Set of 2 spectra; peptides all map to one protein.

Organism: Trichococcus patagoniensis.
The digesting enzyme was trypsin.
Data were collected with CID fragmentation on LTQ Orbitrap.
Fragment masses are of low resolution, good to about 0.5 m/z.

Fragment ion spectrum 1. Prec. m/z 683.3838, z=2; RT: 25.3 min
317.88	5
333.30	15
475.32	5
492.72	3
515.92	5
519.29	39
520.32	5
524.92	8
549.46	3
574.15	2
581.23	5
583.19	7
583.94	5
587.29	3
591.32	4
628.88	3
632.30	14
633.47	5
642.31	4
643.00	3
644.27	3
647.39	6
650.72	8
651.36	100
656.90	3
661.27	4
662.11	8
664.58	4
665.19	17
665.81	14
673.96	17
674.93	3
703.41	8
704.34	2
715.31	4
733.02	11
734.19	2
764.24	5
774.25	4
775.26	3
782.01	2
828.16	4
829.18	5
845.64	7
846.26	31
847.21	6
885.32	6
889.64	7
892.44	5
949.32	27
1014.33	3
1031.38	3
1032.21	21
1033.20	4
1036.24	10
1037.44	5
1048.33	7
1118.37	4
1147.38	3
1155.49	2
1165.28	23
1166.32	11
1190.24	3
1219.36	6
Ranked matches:
1. GFLVGQIM[+15.9949]KQTK (confidence 99%)
Peak labels: {"317.88": "b_3", "651.36": "y_5", "673.96": "parent-H2O++", "715.31": "b_7", "764.24": "y_6", "892.44": "y_7", "949.32": "y_8", "1031.38": "y_9-NH3", "1048.33": "y_9", "1118.37": "b_10", "1219.36": "b_11"}

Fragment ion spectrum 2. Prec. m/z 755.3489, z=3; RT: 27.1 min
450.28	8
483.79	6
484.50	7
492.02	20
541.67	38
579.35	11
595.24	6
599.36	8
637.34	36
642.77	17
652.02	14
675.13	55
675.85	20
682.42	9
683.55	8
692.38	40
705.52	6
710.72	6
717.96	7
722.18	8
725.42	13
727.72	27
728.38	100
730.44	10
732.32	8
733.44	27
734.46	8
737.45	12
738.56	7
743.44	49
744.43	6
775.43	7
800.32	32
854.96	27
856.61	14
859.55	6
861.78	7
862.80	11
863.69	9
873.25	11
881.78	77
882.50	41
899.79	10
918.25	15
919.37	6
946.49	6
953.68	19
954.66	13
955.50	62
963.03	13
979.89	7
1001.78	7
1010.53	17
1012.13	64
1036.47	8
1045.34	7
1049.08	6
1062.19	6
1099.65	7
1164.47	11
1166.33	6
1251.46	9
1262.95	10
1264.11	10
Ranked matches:
1. QIIM[+15.9949]YTDVSDVKM[+15.9949]EEGSMR (confidence 85%)
2. QIIM[+15.9949]YTDVSDVKMEEGSM[+15.9949]R (confidence 10%)
These differ only in where the modification sits.
Peak labels (best match): {"450.28": "y_4", "541.67": "y_9++", "579.35": "y_5", "599.36": "y_10++", "637.34": "y_16+++ or a_5", "642.77": "y_11++", "675.13": "y_17+++", "692.38": "y_12++", "705.52": "b_12++", "800.32": "y_14++", "881.78": "y_15++", "946.49": "y_16-H2O++", "955.50": "y_16++", "979.89": "b_17++", "1012.13": "y_17++", "1036.47": "b_18-H2O++", "1045.34": "b_18++"}

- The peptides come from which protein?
  Aspartyl/glutamyl-tRNA(Asn/Gln) amidotransferase subunit B (gatB, A0A2T5IMB8).

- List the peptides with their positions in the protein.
  QIIMYTDVSDVKMEEGSMR (173-191), GFLVGQIMKQTK (446-457).

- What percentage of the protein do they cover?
  The sequence coverage is 31 of 476 residues, equal to 7%.